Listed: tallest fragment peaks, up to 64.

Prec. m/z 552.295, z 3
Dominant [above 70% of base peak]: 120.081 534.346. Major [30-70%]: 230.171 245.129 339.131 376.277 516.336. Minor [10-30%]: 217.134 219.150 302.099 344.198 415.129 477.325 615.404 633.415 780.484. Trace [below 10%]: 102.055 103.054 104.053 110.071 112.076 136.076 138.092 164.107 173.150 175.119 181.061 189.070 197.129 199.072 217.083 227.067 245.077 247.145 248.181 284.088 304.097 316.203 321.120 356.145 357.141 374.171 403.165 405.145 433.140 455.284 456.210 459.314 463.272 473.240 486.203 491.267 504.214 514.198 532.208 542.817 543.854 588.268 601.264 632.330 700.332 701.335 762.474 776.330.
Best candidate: EDGMVPFVFVGTK(tmt) [confident, 99%]
PTMs: a TMT 6/10/11-plex tag on K13 | Share of listed intensity explained: 83% | Bonds covered: 10 of 12 | Source protein: RNA-binding protein FXR1 (FXR1, P51114) | Position in protein: 329-341
Peak identities: 376.277 y1; 477.325 y2; 534.346 y3; 633.415 y4; 780.484 y5; 245.077 b2; 302.099 b3; 433.140 b4; 532.208 b5; 776.330 b7; 459.314 y2-18; 516.336 y3-18; 615.404 y4-18; 762.474 y5-18; 227.067 b2-18; 284.088 b3-18; 415.129 b4-18; 514.198 b5-18; 102.055 a1; 217.083 a2; 405.145 a4; 504.214 a5; 189.070 GM internal; 197.129 VP internal; 217.134 PF-28 internal; 219.150 FV-28 internal; 245.129 PF internal; 247.145 FV internal; 304.097 DGM internal; 344.198 VPF internal; 403.165 DGMV internal; 491.267 PFVF internal; 104.053 imm M; 120.081 imm F; 230.171 cleaved tag

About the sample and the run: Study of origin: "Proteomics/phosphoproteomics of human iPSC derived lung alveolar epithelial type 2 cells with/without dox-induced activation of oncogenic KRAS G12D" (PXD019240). The sample analysed here came from Homo sapiens. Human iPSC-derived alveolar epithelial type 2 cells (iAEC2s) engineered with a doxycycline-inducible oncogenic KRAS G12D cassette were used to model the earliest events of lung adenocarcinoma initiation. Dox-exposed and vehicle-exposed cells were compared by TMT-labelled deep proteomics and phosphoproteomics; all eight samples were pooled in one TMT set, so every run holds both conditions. Enzymatic digestion was performed using trypsin. These spectra were measured on Q Exactive HF-X. Multiply charged fragments may be listed at their singly charged m/z, since the data were charge-deconvoluted.